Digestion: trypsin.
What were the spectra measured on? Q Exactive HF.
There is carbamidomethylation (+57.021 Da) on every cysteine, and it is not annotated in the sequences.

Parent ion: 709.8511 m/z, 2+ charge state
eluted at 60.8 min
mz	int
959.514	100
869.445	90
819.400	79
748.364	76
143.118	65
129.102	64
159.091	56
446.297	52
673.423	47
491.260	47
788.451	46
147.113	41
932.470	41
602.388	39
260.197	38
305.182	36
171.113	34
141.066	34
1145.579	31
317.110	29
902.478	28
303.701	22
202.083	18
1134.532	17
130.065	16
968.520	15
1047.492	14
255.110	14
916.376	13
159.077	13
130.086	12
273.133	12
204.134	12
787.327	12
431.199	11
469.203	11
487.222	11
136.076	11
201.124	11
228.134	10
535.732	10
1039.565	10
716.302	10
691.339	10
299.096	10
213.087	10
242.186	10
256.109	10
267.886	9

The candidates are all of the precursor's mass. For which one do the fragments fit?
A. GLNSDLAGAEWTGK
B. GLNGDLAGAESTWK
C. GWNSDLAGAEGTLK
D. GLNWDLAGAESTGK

Result: A, GLNSDLAGAEWTGK. Matched ions (b and y): 11 for A, 3 for B, 2 for C and 5 for D.

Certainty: confident, 99%
Peak identities: y8 (819.400), y7 (748.364), a2 (143.118), y1-H2O (129.102), imm W (159.091), y4 (491.260), y1 (147.113), y9 (932.470), y3 (305.182), b2 (171.113), int. NSD (317.110), y11 (1134.532), y1-NH3 (130.086), y2 (204.134), b5-H2O (469.203), b5 (487.222), y6 (691.339), int. NSD-H2O (299.096)